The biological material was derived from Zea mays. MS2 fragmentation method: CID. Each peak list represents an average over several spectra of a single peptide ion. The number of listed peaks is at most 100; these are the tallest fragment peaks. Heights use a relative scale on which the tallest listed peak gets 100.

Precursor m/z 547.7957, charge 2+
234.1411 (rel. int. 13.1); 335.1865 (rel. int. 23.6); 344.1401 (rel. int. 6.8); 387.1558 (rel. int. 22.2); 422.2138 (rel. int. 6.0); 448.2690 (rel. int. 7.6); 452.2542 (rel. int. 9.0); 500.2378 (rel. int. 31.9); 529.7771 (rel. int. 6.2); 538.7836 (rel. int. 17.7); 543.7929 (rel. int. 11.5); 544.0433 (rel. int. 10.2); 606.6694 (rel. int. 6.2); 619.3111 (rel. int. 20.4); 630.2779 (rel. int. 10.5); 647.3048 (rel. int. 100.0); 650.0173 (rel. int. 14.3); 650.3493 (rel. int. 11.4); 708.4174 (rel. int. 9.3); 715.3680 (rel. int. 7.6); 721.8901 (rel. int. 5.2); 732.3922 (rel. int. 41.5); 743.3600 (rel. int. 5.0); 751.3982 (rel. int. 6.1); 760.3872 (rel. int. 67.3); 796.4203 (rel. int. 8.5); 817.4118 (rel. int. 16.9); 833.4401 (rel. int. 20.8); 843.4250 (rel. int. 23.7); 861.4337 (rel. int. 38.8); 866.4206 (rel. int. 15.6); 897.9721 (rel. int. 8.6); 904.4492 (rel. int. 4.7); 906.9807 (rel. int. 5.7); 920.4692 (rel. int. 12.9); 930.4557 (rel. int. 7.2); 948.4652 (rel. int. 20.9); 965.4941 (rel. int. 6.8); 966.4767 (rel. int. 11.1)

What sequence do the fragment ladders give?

Neutral precursor mass: 1093.577 Da, from m/z 547.7957 at charge 2+.

y fragments, read from the C-terminus, starting with one water and one proton (19.018):
y2 234.1411: +215.1233 = a gap, perhaps K + S
y3 335.1865: +101.0454 = T
y4 448.2690: +113.0825 = L/I
y6 708.4174: +260.1484 = a gap, perhaps F + L/I
From the end of the y ladder to the whole peptide (MH+): 386.17 = an unassigned stretch

b series, N-terminal residue first, counted from a proton (1.007):
b 387.1558: +386.1485 = an unassigned stretch
b 500.2378: +113.0820 = L/I
b 647.3048: +147.0670 = F
b 760.3872: +113.0824 = L/I
b 861.4337: +101.0465 = T
b 948.4652: +87.0315 = S
Beyond the last b ion, up to the whole peptide (MH+, less water): 128.11 = K

These steps get as far as [386.1485 Da]LFLTSK, leaving the gaps open. L is written for L/I.

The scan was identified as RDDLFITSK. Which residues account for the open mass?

386.1485: RDD, 386.155 by calculation
Peptide mass: 1093.577 Da (calculated).

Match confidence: high
Assignments: 234.1411 = y2+, 335.1865 = y3+, 344.1401 = int. DDL, 387.1558 = b3+, 422.2138 = b7-H2O++, 448.2690 = y4+, 500.2378 = b4+, 538.7836 = precursor-H2O++, 619.3111 = a5+, 630.2779 = b5-NH3+, 647.3048 = b5+, 708.4174 = y6+, 732.3922 = a6+, 743.3600 = b6-NH3+, 760.3872 = b6+, 833.4401 = a7+, 843.4250 = b7-H2O+, 861.4337 = b7+, 920.4692 = a8+, 930.4557 = b8-H2O+, 948.4652 = b8+